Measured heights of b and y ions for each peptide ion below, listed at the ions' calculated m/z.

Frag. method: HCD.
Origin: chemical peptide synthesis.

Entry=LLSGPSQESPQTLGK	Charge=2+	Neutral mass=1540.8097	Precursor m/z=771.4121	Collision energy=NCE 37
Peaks
147.113/14 (y(1))
204.134/65 (y(2))
227.175/40 (b(2))
314.207/6 (b(3))
317.218/29 (y(3))
371.229/3 (b(4))
418.266/39 (y(4))
494.259/1 (y(9)^2)
546.325/7 (y(5))
586.301/16 (y(11)^2)
614.812/4 (y(12)^2)
643.377/100 (y(6))
730.409/61 (y(7))
812.415/1 (b(8))
859.452/40 (y(8))
899.447/2 (b(9))
987.511/13 (y(9))
1074.543/28 (y(10))
1171.595/14 (y(11))
1228.617/11 (y(12))
1315.649/20 (y(13))

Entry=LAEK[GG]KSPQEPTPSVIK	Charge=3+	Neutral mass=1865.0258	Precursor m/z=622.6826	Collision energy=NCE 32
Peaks
147.113/16 (y(1))
185.128/33 (b(2))
260.197/15 (y(2))
272.179/3 (y(5)^2)
314.171/5 (b(3))
359.265/3 (y(3))
371.229/25 (y(7)^2)
434.748/1 (b(7)^2)
446.297/2 (y(4))
498.777/6 (b(8)^2)
543.350/55 (y(5))
548.306/10 (y(10)^2)
556.309/9 (b(4))
563.299/9 (b(9)^2)
591.822/2 (y(11)^2)
644.398/10 (y(6))
655.869/12 (y(12)^2)
662.349/5 (b(11)^2)
684.404/6 (b(5))
741.451/100 (y(7))
754.391/6 (b(13)^2)
771.436/16 (b(6))
776.938/16 (y(13)^2)
803.925/4 (b(14)^2)
841.460/18 (y(14)^2)
868.489/5 (b(7))
870.493/19 (y(8))
876.978/24 (y(15)^2)
996.547/3 (b(8))
998.552/3 (y(9))
1095.604/22 (y(10))
1125.590/8 (b(9))
1182.636/15 (y(11))
1310.731/5 (y(12))
1323.690/3 (b(11))

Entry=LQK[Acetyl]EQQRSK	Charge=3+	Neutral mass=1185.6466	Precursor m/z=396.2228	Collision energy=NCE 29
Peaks
147.113/12 (y(1))
234.145/8 (y(2))
242.150/26 (b(2))
323.685/3 (y(5)^2)
388.206/10 (y(6)^2)
390.246/11 (y(3))
412.255/7 (b(3))
473.259/100 (y(7)^2)
518.305/18 (y(4))
537.289/39 (y(8)^2)
646.363/29 (y(5))
669.357/2 (b(5))
775.406/28 (y(6))
945.511/2 (y(7))

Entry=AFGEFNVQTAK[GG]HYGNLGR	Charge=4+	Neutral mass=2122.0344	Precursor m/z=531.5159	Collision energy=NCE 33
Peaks
175.119/11 (y(1))
219.113/33 (b(2))
232.140/9 (y(2))
276.134/10 (b(3))
345.224/7 (y(3))
405.177/6 (b(4))
408.709/17 (y(7)^2)
459.267/7 (y(4))
516.289/50 (y(5))
529.778/33 (y(8)^2)
565.297/26 (y(9)^2)
573.629/7 (y(14)^3)
615.821/100 (y(10)^2)
666.288/10 (b(6))
679.352/66 (y(6))
679.850/53 (y(11)^2)
729.384/67 (y(12)^2)
786.406/52 (y(13)^2)
816.411/72 (y(7))
859.940/40 (y(14)^2)
952.972/6 (y(16)^2)
1058.549/17 (y(8))
1129.586/12 (y(9))
1230.634/13 (y(10))
1358.692/5 (y(11))

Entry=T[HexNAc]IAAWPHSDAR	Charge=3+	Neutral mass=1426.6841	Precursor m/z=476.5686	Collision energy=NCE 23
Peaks
175.119/4 (y(1))
246.156/34 (y(2))
341.667/7 (y(6)^2)
434.707/4 (y(7)^2)
448.215/6 (y(4))
470.225/5 (y(8)^2)
505.744/49 (y(9)^2)
682.327/100 (y(6))
868.406/20 (y(7))
939.443/6 (y(8))
1010.480/28 (y(9))

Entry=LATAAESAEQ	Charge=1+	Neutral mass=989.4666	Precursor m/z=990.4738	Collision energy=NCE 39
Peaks
147.076/8 (y(1))
185.128/100 (b(2))
276.119/3 (y(2))
286.176/83 (b(3))
357.213/41 (b(4))
428.250/23 (b(5))
557.293/4 (b(6))
644.325/3 (b(7))
715.362/1 (b(8))

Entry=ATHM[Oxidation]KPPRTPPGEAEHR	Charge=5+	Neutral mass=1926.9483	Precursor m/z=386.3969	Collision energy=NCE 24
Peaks
156.593/20 (y(2)^2)
173.092/18 (b(2))
175.119/18 (y(1))
256.632/36 (y(4)^2)
293.144/9 (b(5)^2)
298.147/4 (y(8)^3)
310.151/10 (b(3))
312.178/62 (y(2))
312.501/3 (b(8)^3)
321.154/4 (y(5)^2)
341.671/6 (b(6)^2)
346.183/5 (b(9)^3)
349.664/14 (y(6)^2)
378.534/12 (b(10)^3)
398.191/36 (y(7)^2)
410.885/7 (b(11)^3)
416.214/45 (y(11)^3)
429.892/15 (b(12)^3)
441.220/45 (y(3))
446.717/19 (y(8)^2)
448.565/100 (y(12)^3)
457.186/6 (b(4))
472.907/22 (b(13)^3)
491.264/7 (y(13)^3)
496.586/4 (b(14)^3)
512.258/54 (y(4))
518.771/3 (b(9)^2)
540.275/17 (y(14)^3)
585.281/9 (b(5))
623.818/33 (y(11)^2)
641.300/11 (y(5))
644.335/14 (b(12)^2)
672.344/18 (y(12)^2)
698.322/18 (y(6))
708.856/27 (b(13)^2)
744.375/2 (b(14)^2)
795.374/7 (y(7))

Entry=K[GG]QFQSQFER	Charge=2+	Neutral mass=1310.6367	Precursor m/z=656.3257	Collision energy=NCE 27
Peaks
175.119/10 (y(1))
304.162/9 (y(2))
371.204/23 (b(2))
451.230/11 (y(3))
518.272/14 (b(3))
579.289/8 (y(4))
646.331/7 (b(4))
666.321/33 (y(5))
733.363/3 (b(5))
794.379/29 (y(6))
861.421/3 (b(6))
941.448/100 (y(7))
1008.490/3 (b(7))
1069.506/22 (y(8))
1137.532/3 (b(8))

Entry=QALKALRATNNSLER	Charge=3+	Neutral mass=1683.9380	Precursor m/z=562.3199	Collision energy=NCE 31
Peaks
175.119/21 (y(1))
200.103/14 (b(2))
304.162/1 (y(2))
313.187/9 (b(3))
417.246/2 (y(3))
504.278/5 (y(4))
530.778/6 (y(9)^2)
587.320/28 (y(10)^2)
618.321/4 (y(5))
622.839/100 (y(11)^2)
686.886/72 (y(12)^2)
732.363/2 (y(6))
743.428/78 (y(13)^2)
755.920/2 (b(14)^2)
778.947/18 (y(14)^2)
833.411/2 (y(7))
904.448/3 (y(8))

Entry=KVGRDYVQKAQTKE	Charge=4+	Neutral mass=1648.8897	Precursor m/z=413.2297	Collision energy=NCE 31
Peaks
148.060/61 (y(1))
228.171/11 (b(2))
276.155/33 (y(2))
278.664/3 (b(5)^2)
288.653/3 (y(5)^2)
311.178/3 (y(8)^3)
352.701/8 (y(6)^2)
360.195/6 (b(6)^2)
377.203/31 (y(3))
409.730/28 (b(7)^2)
416.730/6 (y(7)^2)
466.264/11 (y(8)^2)
473.759/17 (b(8)^2)
474.916/42 (y(12)^3)
505.262/14 (y(4))
507.939/100 (y(13)^3)
547.796/8 (y(9)^2)
556.320/6 (b(5))
576.299/42 (y(5))
687.878/14 (b(12)^2)
704.394/19 (y(6))
946.510/8 (b(8))

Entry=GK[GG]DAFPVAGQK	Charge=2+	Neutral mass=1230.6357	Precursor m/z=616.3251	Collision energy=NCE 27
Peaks
147.113/7 (y(1))
275.171/4 (y(2))
300.167/23 (b(2))
332.193/15 (y(3))
403.230/18 (y(4))
415.194/14 (b(3))
486.231/9 (b(4))
502.298/3 (y(5))
587.814/15 (y(10)^2)
599.351/76 (y(6))
633.299/27 (b(5))
730.352/2 (b(6))
746.420/32 (y(7))
817.457/33 (y(8))
829.420/5 (b(7))
900.457/8 (b(8))
932.484/100 (y(9))
957.479/2 (b(9))
1085.537/3 (b(10))

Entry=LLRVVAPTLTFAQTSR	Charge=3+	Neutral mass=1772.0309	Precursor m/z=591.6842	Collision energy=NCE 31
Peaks
175.119/10 (y(1))
262.151/7 (y(2))
326.729/1 (b(6)^2)
355.185/3 (y(6)^2)
363.199/15 (y(3))
375.255/8 (b(7)^2)
383.277/3 (b(3))
405.709/4 (y(7)^2)
425.779/8 (b(8)^2)
482.321/5 (b(9)^2)
491.257/42 (y(4))
532.845/12 (b(10)^2)
561.301/2 (y(10)^2)
562.294/100 (y(5))
581.413/21 (b(5))
652.450/70 (b(6))
709.363/83 (y(6))
810.410/75 (y(7))
850.551/56 (b(8))
923.495/17 (y(8))
963.635/23 (b(9))
1024.542/5 (y(9))
1064.683/13 (b(10))

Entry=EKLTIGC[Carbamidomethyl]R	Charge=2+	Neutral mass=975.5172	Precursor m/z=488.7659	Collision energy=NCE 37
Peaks
175.119/45 (y(1))
258.145/16 (b(2))
335.150/3 (y(2))
371.229/18 (b(3))
392.171/46 (y(3))
424.245/6 (y(7)^2)
472.277/2 (b(4))
505.255/40 (y(4))
606.303/100 (y(5))
719.387/99 (y(6))
802.413/4 (b(7))